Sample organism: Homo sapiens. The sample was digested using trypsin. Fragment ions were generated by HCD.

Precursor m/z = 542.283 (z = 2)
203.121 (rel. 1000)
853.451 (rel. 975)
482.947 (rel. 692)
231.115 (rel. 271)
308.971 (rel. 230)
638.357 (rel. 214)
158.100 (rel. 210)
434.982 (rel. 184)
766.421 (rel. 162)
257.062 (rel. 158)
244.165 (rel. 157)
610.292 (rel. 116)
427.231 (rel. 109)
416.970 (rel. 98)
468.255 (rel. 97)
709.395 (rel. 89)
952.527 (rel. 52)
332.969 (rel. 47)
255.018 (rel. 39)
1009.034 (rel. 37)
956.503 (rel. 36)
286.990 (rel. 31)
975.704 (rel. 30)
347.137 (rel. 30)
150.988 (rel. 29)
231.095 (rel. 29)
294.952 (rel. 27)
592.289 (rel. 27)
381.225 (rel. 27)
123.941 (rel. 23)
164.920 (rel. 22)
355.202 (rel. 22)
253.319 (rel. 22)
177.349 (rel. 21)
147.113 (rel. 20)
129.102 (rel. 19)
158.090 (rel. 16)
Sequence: MVSGAGISHPK (0.99)
PTMs: none | Molecular formula: C46H78N14O14S | Calculated monoisotopic mass: 1082.5543 Da | Matched intensity: 60% | Backbone bonds with an ion: 9 of 10 | Source protein: Zinc finger protein 18 (ZNF18, P17022) | Organism: Homo sapiens | Order taken from the database: G6-I7
Fragment annotation: 129.102 y1-H2O | 147.113 y1 | 203.121 a2 | 231.115 b2 | 244.165 y2 | 355.202 y7++ | 381.225 y3 | 427.231 y9++ | 468.255 y4 | 638.357 y6 | 709.395 y7 | 766.421 y8 | 853.451 y9 | 952.527 y10